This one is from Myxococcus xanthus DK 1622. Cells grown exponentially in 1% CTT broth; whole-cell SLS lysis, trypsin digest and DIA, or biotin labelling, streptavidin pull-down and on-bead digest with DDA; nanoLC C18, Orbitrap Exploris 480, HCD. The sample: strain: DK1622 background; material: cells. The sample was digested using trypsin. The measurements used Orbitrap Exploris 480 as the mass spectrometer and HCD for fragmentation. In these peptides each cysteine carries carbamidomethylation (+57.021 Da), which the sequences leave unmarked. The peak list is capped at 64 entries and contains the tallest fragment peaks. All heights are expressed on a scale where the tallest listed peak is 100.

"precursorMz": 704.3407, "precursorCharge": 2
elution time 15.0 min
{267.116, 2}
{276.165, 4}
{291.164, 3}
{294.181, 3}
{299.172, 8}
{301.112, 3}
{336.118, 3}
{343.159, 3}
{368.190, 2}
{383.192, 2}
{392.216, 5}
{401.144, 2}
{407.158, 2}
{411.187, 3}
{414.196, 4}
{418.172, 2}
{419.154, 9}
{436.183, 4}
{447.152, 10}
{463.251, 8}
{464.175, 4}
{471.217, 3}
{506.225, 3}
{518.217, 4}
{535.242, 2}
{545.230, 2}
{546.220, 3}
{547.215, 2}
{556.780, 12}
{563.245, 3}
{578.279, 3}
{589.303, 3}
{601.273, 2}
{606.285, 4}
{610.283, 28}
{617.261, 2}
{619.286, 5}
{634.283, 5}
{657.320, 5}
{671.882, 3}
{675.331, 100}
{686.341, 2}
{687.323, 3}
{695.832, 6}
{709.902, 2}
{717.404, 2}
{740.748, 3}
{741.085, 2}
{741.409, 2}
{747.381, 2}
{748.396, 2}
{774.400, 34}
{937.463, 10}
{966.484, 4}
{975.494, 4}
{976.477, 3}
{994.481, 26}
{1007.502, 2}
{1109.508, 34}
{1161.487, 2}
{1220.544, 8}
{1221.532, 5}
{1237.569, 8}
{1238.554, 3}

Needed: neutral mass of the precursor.
From (m/z − 1.00728) × 2 we get 1406.667 Da.

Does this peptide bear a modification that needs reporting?
No.

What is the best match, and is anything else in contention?
AVQDGYVPDATGSK
Reliability: 0.99

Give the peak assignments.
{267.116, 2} [?]
{276.165, 4} [?]
{291.164, 3} [y3]
{294.181, 3} [?]
{299.172, 8} [b3]
{301.112, 3} [internal QDG]
{336.118, 3} [internal DGY]
{343.159, 3} [internal VQD]
{368.190, 2} [?]
{383.192, 2} [internal VPDA]
{392.216, 5} [y4]
{401.144, 2} [?]
{407.158, 2} [?]
{411.187, 3} [?]
{414.196, 4} [b4]
{418.172, 2} [?]
{419.154, 9} [?]
{436.183, 4} [?]
{447.152, 10} [?]
{463.251, 8} [y5]
{464.175, 4} [internal QDGY]
{471.217, 3} [b5]
{506.225, 3} [?]
{518.217, 4} [?]
{535.242, 2} [?]
{545.230, 2} [?]
{546.220, 3} [?]
{547.215, 2} [?]
{556.780, 12} [?]
{563.245, 3} [?]
{578.279, 3} [y6]
{589.303, 3} [?]
{601.273, 2} [?]
{606.285, 4} [a6]
{610.283, 28} [y12-H2O(2+)]
{617.261, 2} [b6-NH3]
{619.286, 5} [y12(2+)]
{634.283, 5} [b6]
{657.320, 5} [y7-H2O]
{671.882, 3} [?]
{675.331, 100} [y7]
{686.341, 2} [?]
{687.323, 3} [?]
{695.832, 6} [precursor-NH3(2+)]
{709.902, 2} [?]
{717.404, 2} [?]
{740.748, 3} [?]
{741.085, 2} [?]
{741.409, 2} [?]
{747.381, 2} [?]
{748.396, 2} [?]
{774.400, 34} [y8]
{937.463, 10} [y9]
{966.484, 4} [?]
{975.494, 4} [?]
{976.477, 3} [y10-H2O]
{994.481, 26} [y10]
{1007.502, 2} [?]
{1109.508, 34} [y11]
{1161.487, 2} [?]
{1220.544, 8} [y12-NH3]
{1221.532, 5} [?]
{1237.569, 8} [y12]
{1238.554, 3} [?]

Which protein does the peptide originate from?
Pesticin C-terminal domain-containing protein (MXAN_5156, Q1D214), residues 101 to 114.